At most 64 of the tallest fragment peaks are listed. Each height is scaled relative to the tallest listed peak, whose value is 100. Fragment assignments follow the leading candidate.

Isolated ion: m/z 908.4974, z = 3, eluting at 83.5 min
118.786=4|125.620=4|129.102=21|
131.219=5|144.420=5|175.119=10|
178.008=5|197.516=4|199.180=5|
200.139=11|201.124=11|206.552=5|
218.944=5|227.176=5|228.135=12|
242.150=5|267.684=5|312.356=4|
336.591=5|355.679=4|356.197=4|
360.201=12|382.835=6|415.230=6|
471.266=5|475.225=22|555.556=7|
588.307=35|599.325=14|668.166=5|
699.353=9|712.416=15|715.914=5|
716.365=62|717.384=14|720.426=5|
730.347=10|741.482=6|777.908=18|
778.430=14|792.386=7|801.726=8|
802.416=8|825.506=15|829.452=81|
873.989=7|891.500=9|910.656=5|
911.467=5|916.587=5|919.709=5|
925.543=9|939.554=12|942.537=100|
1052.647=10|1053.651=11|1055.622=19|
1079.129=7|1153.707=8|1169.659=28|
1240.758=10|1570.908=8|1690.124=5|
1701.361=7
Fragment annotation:
175.119 → y1
360.201 → y3
475.225 → y4
588.307 → y5
716.365 → y6
829.452 → y7
415.230 → y7^2
942.537 → y8
1055.622 → y9
1169.659 → y10
777.908 → b14^2
201.124 → a2
199.180 → internal-IL-CO
200.139 → internal-LN-CO
227.176 → internal-IL
228.135 → internal-LN
242.150 → internal-QI
Match: DLKNQILNLTTDNANILLQIDNAR
Probability: 90%
Chemical formula: C116H199N35O40
Theoretical neutral mass: 2722.4614 Da
Error: +3.3 ppm
Matched intensity: 56%
Bond coverage: 9 of 23
Protein match: Keratin, type I cytoskeletal 10 (KRT10, P13645)
Position in protein: 205-228
Order taken from the database: D1-A14, N22-A23

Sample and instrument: The sample was prepared from Homo sapiens. For these spectra the fragmentation method was HCD.